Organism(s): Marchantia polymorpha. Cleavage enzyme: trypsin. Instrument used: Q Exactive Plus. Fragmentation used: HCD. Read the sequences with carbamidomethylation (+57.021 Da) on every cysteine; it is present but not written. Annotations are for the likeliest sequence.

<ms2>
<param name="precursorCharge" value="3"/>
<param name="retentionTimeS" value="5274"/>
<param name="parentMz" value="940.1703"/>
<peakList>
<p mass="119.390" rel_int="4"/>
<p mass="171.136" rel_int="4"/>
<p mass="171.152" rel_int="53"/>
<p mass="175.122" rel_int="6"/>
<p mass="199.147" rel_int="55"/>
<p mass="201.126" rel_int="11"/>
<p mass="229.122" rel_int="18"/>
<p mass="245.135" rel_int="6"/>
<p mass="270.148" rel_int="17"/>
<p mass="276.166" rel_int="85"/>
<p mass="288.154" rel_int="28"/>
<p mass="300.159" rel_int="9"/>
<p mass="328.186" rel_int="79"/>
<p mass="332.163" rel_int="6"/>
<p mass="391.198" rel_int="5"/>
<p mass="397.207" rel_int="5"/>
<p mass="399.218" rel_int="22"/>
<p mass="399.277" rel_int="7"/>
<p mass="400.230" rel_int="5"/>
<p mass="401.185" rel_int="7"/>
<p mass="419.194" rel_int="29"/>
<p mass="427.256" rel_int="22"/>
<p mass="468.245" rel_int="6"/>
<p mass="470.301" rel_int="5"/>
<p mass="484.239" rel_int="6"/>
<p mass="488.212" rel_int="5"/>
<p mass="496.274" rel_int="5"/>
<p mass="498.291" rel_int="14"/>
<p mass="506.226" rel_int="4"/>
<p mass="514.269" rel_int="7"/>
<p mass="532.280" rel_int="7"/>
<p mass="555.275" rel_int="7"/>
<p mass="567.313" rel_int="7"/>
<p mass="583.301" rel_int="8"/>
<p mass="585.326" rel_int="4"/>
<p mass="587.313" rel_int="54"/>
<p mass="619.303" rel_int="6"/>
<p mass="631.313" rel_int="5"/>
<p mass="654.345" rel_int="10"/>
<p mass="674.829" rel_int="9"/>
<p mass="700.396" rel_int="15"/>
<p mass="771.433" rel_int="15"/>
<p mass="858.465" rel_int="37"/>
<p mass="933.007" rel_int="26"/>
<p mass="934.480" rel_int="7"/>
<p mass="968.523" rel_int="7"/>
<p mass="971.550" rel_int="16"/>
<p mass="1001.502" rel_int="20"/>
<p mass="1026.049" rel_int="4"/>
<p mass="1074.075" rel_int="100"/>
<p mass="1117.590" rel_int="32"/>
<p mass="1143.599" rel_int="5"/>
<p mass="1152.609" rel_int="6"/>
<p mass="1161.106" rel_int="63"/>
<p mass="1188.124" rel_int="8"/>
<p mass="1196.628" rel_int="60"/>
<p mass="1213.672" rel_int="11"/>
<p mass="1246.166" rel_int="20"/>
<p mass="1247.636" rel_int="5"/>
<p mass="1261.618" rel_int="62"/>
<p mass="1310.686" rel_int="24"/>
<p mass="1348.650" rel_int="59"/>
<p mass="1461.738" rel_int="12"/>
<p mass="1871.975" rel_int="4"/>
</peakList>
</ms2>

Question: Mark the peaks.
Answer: 276.166 -> y2; 587.313 -> y5; 700.396 -> y6; 771.433 -> y7; 858.465 -> y8; 971.550 -> y9; 1213.672 -> y11; 933.007 -> y17^2+; 968.523 -> y18^2+; 1074.075 -> y20^2+; 1117.590 -> y21^2+; 1161.106 -> y22^2+; 1196.628 -> y23^2+; 1246.166 -> y24^2+; 1310.686 -> y25^2+; 328.186 -> b3; 427.256 -> b4; 498.291 -> b5; 585.326 -> b6; 567.313 -> b6-18; 654.345 -> b7-18; 171.152 -> a2

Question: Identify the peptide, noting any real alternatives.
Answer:
* VVEVASSPNAPSRPVDELLSAIPVDTR (very strong)